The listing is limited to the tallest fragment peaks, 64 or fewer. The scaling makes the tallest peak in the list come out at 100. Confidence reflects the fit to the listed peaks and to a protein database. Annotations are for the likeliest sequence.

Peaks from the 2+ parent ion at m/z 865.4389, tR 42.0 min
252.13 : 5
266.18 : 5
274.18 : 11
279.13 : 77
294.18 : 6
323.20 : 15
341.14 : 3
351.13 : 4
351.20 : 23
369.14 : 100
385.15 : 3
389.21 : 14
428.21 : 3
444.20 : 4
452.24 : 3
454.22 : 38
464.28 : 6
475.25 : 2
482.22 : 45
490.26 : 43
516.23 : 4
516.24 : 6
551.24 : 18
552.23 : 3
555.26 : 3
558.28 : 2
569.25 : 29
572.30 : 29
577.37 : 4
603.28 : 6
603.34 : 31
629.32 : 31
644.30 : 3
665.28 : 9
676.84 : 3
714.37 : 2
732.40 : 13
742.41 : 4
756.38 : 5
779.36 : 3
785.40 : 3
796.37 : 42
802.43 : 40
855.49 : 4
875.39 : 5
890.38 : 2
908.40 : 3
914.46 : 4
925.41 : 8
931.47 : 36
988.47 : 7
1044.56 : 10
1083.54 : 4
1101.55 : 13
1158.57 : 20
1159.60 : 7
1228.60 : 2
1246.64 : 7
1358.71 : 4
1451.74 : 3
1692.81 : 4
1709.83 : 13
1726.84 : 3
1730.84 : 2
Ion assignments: 279.13 -> y2, 629.32 -> y6, 572.30 -> y5, 351.20 -> internal-GPPV, 1158.57 -> b12, 1101.55 -> b11, 988.47 -> b10, 294.18 -> internal-PPV, 603.28 -> b6, 516.24 -> b5, 875.39 -> b9, 252.13 -> internal-GPP, 855.49 -> y8, 1083.54 -> b11-H2O, 742.41 -> y7, 452.24 -> b5-CH4SO, 385.15 -> b4-H2O, 1451.74 -> b15, 475.25 -> y4
Peptide call: GPTM[Oxidation]LSSGQLIGPPVPY (0.98)
Molecular formula: C78H124N18O24S; Calculated mass: 1728.8757 Da; Error: -7.2 ppm; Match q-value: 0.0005; Source protein: Laccase BP76 (A0A0S3AND7); Position in protein: 256-272; Observed mass: 1728.863 Da

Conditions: The sample is from Neocapritermes taracua. Purified BP76 reduced with TCEP, alkylated with chloroacetamide, digested with LysC then trypsin; nanoLC on C18 (5–35% ACN, 35 min) coupled to timsTOF SCP, positive-mode DDA PASEF. Experimental condition: material: purified blue laccase BP76 protein; extract: LysC and trypsin digest. Proteins were subjected to digestion with trypsin. Measured on timsTOF SCP.